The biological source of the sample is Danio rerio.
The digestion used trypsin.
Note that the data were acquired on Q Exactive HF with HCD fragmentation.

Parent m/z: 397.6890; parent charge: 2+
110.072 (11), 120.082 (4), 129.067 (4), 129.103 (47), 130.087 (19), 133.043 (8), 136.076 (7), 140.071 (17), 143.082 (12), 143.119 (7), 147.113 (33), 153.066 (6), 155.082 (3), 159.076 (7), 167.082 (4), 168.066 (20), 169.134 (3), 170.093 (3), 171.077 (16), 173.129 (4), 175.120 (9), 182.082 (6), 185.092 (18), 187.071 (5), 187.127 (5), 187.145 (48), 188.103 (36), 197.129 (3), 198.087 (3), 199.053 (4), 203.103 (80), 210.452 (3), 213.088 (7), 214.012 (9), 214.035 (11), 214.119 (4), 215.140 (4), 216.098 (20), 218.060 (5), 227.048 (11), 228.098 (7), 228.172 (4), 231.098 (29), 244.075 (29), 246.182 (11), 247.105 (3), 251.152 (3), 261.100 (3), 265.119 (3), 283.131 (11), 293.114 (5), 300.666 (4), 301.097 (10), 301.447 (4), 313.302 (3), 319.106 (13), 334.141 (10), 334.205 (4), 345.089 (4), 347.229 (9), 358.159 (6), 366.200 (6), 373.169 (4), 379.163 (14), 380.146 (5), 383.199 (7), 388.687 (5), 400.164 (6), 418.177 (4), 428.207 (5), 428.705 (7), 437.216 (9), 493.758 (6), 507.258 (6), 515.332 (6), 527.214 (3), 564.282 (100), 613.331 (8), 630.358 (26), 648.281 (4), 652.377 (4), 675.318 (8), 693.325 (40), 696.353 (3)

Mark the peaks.
y_1 +K: 147.11
y_2 +V: 246.18
y_3 +T: 347.23
y_4 +C[+57.0215]: 507.26
y_5 +G: 564.28
y_6 +E: 693.33
b_2 +TE: 231.10
y_1-H2O: 129.10
y_1-NH3: 130.09
y_2-H2O: 228.17
y_6-H2O: 675.32
b_2-H2O: 213.09
a_2: 203.10
precursor-H2O^2: 388.69
int GC[+57.0215]T-H2O: 301.10
int GC[+57.0215]T: 319.11
int GC[+57.0215]TV: 418.18
imm. C(cam): 133.04

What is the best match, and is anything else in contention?
1. TEGC[+57.0215]TVK [very strong]

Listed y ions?
y1, y2, y3, y4, y5 and y6.

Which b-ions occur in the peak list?
b2.

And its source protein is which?
Prostate-associated microseminoprotein (msmbl, A0AB13A7F1), residues 76 to 82.